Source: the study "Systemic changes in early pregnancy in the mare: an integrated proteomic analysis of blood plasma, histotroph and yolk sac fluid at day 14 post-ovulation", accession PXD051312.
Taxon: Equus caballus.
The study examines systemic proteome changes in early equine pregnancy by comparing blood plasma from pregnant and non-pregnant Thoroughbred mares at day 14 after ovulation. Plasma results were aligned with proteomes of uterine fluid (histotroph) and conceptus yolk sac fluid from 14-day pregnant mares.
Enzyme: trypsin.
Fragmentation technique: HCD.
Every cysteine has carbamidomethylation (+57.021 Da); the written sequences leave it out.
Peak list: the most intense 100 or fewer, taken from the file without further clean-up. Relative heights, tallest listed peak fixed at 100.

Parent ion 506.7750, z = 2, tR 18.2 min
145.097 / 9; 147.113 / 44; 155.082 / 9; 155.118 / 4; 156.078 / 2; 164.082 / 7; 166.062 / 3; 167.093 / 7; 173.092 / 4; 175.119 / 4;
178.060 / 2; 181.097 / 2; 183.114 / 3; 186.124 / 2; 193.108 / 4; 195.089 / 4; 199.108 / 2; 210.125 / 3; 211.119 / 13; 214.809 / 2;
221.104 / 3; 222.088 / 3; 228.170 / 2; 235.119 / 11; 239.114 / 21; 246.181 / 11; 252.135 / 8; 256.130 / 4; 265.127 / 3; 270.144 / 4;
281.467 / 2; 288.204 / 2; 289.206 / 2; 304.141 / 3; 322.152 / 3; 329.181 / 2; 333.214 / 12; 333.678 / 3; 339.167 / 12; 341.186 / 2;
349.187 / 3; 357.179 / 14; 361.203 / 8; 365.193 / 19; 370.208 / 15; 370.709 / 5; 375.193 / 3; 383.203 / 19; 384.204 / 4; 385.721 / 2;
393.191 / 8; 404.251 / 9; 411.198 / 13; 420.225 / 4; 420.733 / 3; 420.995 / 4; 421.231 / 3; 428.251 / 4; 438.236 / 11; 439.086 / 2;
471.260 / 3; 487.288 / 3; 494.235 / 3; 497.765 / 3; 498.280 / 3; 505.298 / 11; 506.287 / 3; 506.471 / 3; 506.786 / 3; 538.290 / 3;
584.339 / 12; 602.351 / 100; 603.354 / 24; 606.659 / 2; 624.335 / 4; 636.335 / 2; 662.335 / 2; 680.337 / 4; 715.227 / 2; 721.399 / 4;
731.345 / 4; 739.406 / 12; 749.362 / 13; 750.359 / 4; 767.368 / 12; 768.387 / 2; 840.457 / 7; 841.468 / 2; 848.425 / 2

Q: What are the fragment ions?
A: 147.113 y1 +K | 246.181 y2 +V | 333.214 y3 +S | 404.251 y4 +A | 602.351 y6 +PT | 739.406 y7 +H | 370.208 y7++ | 840.457 y8 +T | 420.733 y8++ | 471.260 y9++ +T | 173.092 b2 +AT | 411.198 b4 +TH | 680.337 b7 +PTA | 767.368 b8 +S | 228.170 y2-H2O | 487.288 y5-H2O | 584.339 y6-H2O | 721.399 y7-H2O | 361.203 y7-H2O++ | 155.082 b2-H2O | 256.130 b3-H2O | 393.191 b4-H2O | 749.362 b8-H2O | 848.425 b9-H2O | 145.097 a2 | 383.203 a4 | 497.765 precursor-H2O++ | 181.097 int. PT-H2O | 199.108 int. PT | 211.119 int. TH-CO | 221.104 int. TH-H2O | 235.119 int. HP | 239.114 int. TH | 252.135 int. PTA-H2O | 270.144 int. PTA | 357.179 int. PTAS | 370.709 y7++ iso1 | 384.204 a4 iso1 | 421.231 y8++ iso1 | 603.354 y6 iso1 | 750.359 b8-H2O iso1 | 841.468 y8 iso1

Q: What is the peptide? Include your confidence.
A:
* ATTHPTASVK 99%

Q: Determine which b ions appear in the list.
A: b2, b4, b7 and b8.

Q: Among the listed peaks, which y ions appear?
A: y1, y2, y3, y4, y6, y7, y8 and y9.